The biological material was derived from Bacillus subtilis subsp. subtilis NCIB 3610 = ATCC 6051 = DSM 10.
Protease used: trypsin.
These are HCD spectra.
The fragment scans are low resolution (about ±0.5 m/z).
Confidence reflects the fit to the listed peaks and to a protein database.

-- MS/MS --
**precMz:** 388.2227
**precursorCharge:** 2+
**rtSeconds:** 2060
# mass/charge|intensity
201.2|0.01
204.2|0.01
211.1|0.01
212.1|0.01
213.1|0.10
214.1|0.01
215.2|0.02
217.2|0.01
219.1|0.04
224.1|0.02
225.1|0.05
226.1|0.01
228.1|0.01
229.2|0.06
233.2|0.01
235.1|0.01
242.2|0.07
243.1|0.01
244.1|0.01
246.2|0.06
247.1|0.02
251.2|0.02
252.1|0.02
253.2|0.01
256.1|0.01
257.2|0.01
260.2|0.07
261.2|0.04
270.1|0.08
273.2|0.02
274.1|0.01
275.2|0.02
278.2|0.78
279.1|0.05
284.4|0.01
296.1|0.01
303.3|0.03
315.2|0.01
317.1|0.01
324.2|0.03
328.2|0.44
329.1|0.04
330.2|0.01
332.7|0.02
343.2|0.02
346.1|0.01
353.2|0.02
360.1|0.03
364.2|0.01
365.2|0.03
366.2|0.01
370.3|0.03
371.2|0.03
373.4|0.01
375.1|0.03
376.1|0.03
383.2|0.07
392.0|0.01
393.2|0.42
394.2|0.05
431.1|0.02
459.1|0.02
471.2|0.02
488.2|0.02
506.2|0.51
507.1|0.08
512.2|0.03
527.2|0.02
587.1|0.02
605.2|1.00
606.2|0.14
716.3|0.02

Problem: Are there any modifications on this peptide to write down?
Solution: None.

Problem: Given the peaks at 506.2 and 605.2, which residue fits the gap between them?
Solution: The gap is 99.0, which matches valine (V), residue mass 99.1.

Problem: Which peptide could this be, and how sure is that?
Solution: GIVLDMK - 0.99

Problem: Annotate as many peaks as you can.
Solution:
242.2,a3
270.1,b3
278.2,y2
365.2,b4-H2O
375.1,y3-H2O
383.2,b4
393.2,y3
394.2,y3 isotope
488.2,y4-H2O
506.2,y4
507.1,y4 isotope
605.2,y5
606.2,y5 isotope